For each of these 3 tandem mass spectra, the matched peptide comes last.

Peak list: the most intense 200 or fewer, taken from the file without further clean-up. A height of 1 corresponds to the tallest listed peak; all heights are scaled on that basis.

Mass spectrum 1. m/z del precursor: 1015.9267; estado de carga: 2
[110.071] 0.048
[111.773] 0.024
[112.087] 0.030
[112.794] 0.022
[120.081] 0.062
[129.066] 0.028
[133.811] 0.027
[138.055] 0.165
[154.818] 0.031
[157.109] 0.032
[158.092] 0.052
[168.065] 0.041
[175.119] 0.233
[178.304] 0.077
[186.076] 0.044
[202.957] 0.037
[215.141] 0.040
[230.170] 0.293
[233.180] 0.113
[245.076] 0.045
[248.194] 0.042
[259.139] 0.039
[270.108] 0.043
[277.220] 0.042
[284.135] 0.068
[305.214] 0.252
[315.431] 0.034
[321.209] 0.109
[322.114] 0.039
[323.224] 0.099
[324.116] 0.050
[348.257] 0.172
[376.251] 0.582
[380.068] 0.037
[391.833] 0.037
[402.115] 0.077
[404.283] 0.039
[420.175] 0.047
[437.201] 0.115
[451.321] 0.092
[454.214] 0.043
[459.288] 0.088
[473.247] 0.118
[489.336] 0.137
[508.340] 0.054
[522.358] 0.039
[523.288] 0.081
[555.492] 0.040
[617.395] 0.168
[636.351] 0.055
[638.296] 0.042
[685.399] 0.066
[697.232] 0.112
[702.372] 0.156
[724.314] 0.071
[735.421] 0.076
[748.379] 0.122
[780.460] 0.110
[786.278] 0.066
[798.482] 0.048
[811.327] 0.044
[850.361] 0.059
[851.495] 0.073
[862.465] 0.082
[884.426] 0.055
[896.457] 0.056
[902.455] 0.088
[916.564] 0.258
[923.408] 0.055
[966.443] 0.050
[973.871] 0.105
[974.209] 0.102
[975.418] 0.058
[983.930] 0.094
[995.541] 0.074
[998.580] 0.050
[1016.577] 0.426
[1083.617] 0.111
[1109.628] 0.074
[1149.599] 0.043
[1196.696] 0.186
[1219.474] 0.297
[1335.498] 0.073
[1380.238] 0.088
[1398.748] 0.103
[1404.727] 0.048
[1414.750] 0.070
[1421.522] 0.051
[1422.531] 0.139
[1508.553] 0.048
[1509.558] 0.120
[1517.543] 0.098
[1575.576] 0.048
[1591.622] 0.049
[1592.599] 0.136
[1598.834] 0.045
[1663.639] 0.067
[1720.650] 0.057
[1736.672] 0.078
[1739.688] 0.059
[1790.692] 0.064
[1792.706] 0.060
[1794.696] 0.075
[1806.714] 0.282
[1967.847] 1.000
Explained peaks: 112.087 = Imm-R-NH3; 120.081 = Imm-F; 157.109 = y1-H2O; 158.092 = y1-NH3; 175.119 = y1; 305.214 = whole tag; 324.116 = y2; 348.257 = a1; 376.251 = b1; 420.175 = y3-NH3; 437.201 = y3; 459.288 = b2-CH4SO; 523.288 = b2; 724.314 = y6; 748.379 = b5-CH4SO; 923.408 = y8; 983.930 = prec-CH4SO^2; 1219.474 = y10; 1421.522 = y12; 1508.553 = y13
Putative peptide: [+304.2071]-AM[+15.9949]SSDFC[+45.9877]AQGTEIC[+45.9877]R (good)

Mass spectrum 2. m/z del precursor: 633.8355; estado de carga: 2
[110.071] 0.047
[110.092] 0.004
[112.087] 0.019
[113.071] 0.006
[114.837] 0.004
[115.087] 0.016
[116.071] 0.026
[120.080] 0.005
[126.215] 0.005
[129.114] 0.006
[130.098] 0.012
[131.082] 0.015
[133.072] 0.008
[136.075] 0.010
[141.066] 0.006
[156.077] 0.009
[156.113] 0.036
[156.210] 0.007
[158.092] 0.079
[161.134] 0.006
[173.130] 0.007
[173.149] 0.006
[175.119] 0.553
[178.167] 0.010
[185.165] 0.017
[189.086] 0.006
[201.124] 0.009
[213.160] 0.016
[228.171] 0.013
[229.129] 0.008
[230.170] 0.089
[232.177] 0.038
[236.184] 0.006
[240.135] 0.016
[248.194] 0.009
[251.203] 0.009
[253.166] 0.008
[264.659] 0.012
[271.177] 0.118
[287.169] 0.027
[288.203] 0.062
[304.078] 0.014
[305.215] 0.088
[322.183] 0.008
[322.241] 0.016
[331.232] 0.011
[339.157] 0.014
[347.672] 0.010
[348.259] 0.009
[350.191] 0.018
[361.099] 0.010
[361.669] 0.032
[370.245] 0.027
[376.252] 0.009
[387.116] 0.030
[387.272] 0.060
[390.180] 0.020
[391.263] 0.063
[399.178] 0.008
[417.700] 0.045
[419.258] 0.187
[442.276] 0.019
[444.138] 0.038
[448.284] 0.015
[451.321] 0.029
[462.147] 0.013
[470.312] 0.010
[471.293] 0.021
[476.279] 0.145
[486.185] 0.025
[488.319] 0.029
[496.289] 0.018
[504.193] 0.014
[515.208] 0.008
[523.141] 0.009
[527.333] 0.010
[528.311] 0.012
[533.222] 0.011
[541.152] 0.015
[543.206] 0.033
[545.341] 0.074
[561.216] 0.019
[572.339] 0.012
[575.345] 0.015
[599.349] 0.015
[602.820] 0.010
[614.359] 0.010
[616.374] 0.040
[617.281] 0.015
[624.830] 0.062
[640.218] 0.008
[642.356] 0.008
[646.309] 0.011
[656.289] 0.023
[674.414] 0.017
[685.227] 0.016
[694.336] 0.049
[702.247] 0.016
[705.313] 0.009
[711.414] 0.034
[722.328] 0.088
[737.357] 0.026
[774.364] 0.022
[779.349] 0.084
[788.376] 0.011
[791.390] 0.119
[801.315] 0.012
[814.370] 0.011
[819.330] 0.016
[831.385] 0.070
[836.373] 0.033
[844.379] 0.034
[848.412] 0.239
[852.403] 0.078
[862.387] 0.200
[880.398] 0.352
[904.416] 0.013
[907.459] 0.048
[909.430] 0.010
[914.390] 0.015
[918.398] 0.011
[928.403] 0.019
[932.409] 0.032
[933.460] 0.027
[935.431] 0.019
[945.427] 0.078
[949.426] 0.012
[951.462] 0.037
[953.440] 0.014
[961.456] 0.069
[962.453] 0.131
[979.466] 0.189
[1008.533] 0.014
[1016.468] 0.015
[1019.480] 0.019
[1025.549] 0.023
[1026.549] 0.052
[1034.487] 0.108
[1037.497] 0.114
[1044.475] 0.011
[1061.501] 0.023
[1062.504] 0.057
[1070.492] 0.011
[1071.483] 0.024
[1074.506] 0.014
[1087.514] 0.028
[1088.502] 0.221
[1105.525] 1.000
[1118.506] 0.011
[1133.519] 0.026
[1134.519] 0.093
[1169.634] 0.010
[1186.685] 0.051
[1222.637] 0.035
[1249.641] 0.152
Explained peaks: 112.087 = Imm-R-NH3; 129.114 = Imm-R; 158.092 = y1-NH3; 173.130 = TV-CO internal; 175.119 = y1; 185.165 = VL-CO internal; 201.124 = TV internal; 213.160 = VL internal; 264.659 = y5-NH3^2; 271.177 = y2-NH3; 288.203 = y2; 304.078 = GPC[+45.9877] internal; 305.215 = whole tag; 339.157 = y6-NH3^2; 347.672 = y6^2; 361.099 = GPC[+45.9877]G internal; 370.245 = y3-NH3; 387.272 = y3; 391.263 = a1; 419.258 = b1; 448.284 = a2; 470.312 = y4-H2O; 471.293 = y4-NH3; 476.279 = b2; 488.319 = y4; 504.193 = PC[+45.9877]GTV internal; 527.333 = y5-H2O; 528.311 = y5-NH3; 545.341 = y5; 617.281 = PC[+45.9877]GTVL internal; 624.830 = prec-H2O^2; 694.336 = y6; 722.328 = b4; 774.364 = y7-NH3; 779.349 = b5; 791.390 = y7; 831.385 = y8-NH3; 848.412 = y8; 852.403 = a6; 862.387 = b6-H2O; 880.398 = b6; 961.456 = b7-H2O; 979.466 = b7
Putative peptide: [+304.2071]-NGPC[+45.9877]GTVLR (good)

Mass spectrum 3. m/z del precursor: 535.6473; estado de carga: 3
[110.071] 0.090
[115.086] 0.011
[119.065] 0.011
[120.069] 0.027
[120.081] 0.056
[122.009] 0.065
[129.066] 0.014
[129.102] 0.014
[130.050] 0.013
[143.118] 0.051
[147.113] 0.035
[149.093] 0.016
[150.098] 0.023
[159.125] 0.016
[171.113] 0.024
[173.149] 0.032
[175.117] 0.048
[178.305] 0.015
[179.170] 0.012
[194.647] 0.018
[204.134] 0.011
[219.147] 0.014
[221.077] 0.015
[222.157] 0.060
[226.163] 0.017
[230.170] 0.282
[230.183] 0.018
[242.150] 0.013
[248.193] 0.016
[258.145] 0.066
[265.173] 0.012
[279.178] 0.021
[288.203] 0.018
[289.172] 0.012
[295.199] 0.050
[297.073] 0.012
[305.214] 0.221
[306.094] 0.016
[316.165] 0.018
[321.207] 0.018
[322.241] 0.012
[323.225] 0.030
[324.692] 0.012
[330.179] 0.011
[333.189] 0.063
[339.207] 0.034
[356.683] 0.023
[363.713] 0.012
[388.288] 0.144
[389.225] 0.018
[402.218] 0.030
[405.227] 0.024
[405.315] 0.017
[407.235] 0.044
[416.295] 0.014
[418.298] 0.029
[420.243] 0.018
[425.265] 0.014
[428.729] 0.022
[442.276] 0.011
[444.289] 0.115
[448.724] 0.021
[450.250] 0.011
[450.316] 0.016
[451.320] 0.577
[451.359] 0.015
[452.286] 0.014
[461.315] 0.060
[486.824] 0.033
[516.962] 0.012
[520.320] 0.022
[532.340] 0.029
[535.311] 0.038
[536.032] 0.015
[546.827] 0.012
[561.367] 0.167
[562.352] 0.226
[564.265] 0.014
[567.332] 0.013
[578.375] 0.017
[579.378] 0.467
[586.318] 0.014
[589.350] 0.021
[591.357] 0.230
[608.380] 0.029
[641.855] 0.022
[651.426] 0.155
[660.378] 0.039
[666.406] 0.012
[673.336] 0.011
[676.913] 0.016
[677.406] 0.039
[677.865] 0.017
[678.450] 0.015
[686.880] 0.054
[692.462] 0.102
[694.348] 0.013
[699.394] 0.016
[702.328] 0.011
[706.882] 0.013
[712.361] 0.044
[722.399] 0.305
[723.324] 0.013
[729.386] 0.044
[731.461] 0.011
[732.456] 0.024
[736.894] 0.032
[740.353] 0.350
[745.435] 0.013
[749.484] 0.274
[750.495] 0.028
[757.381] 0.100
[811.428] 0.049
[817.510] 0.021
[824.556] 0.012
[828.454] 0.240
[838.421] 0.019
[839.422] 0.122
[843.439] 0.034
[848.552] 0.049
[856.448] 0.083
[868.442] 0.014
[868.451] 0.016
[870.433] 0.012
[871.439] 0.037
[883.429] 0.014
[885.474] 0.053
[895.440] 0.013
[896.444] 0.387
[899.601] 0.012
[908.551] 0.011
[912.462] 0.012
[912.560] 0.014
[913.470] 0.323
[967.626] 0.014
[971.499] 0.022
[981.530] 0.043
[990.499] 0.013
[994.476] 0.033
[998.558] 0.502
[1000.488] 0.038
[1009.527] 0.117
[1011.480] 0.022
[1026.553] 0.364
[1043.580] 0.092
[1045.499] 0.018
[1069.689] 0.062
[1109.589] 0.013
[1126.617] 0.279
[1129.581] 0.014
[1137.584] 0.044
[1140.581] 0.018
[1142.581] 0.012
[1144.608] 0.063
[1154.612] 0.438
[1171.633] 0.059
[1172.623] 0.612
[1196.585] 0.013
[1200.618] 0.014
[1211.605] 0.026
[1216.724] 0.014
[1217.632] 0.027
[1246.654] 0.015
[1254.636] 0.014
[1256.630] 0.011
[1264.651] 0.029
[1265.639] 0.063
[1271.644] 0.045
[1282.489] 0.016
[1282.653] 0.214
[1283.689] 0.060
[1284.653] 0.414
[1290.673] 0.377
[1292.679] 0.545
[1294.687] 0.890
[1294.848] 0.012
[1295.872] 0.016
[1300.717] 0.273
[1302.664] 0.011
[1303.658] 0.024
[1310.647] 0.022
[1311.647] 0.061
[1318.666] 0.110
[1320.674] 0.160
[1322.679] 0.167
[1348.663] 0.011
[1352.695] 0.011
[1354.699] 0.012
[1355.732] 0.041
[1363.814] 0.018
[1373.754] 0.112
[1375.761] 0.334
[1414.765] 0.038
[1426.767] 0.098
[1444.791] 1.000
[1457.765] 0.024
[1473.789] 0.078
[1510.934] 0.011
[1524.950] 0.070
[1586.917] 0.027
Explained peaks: 120.081 = Imm-F; 226.163 = y1^2; 305.214 = whole tag; 306.094 = C[+45.9877]VG internal; 333.189 = y6^3; 428.729 = b4^2; 448.724 = b5-NH3^2; 451.320 = y1; 461.315 = b1; 561.367 = y2-H2O; 562.352 = y2-NH3; 579.378 = y2; 591.357 = b2-NH3; 608.380 = b2; 692.462 = y3; 729.386 = a3; 732.456 = y4-NH3; 740.353 = b3-NH3; 749.484 = y4; 757.381 = b3; 828.454 = a4; 839.422 = b4-NH3; 848.552 = y5; 856.448 = b4; 885.474 = a5; 896.444 = b5-NH3; 913.470 = b5; 998.558 = a6; 1009.527 = b6-NH3; 1026.553 = b6; 1126.617 = a7; 1137.584 = b7-NH3; 1144.608 = y7; 1154.612 = b7
Putative peptide: [+304.2071]-RFC[+45.9877]VGLQK[+304.2071] (good)

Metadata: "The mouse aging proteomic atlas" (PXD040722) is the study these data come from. The sample was prepared from Mus musculus. Proteolysis: trypsin. These spectra were measured on Orbitrap Fusion Lumos.